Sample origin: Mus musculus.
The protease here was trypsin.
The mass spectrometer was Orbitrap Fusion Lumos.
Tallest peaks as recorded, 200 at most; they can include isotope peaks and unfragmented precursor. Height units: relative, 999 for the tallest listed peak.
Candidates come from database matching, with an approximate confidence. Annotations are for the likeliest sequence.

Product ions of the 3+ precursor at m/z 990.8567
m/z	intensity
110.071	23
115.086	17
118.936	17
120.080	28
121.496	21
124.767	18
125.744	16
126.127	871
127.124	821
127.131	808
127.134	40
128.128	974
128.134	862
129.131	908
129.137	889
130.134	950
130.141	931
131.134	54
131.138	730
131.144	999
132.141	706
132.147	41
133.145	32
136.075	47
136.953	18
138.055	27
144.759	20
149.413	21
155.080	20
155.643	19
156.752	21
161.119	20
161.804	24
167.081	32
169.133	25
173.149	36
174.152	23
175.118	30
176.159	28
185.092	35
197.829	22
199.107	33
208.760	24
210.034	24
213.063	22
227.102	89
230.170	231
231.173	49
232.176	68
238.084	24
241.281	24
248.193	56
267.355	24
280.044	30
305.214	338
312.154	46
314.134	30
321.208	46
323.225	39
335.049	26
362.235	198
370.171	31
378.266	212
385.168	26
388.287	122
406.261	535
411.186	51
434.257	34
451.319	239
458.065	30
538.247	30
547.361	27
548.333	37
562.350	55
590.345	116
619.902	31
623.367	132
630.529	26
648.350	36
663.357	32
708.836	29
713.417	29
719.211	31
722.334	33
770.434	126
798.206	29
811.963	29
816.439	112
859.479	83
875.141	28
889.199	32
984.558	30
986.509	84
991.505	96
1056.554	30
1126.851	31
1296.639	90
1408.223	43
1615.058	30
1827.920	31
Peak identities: imm. F 120.080; tag reporter 126.127; tag reporter 127.124; tag reporter 127.131; tag reporter 127.134; tag reporter 128.128; tag reporter 128.134; tag reporter 129.131; tag reporter 129.137; tag reporter 130.134; tag reporter 130.141; tag reporter 131.134; tag reporter 131.138; tag reporter 131.144; tag reporter 132.141; tag reporter 132.147; tag reporter 133.145; imm. Y 136.075; intact tag 305.214; int. PVD 312.154; int. SPE 314.134; a1 378.266; b1 406.261; int. PSPE 411.186; y1 451.319; int. PEPVD 538.247; y2-H2O 548.333; a3 562.350; b3 590.345; y3 623.367; int. DK(+304.21)D 663.357; y4 770.434; b5 816.439; int. PVDK(+304.21)D 859.479; y6 986.509; y8 1296.639
Interpretation: (+304.21)-TPSPEPVDK(+304.21)DFYSEFGDK(+304.21) (confidence 0.90)
Backbone bonds with an ion: 8 of 17
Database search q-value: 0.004
From protein: Nischarin (Nisch, Q80TM9)
Measured neutral mass: 2969.548 Da
Order not shown by the fragments: P2-S3, P4-E5, P6-D10, F11-Y12, S13-E14, G16-D17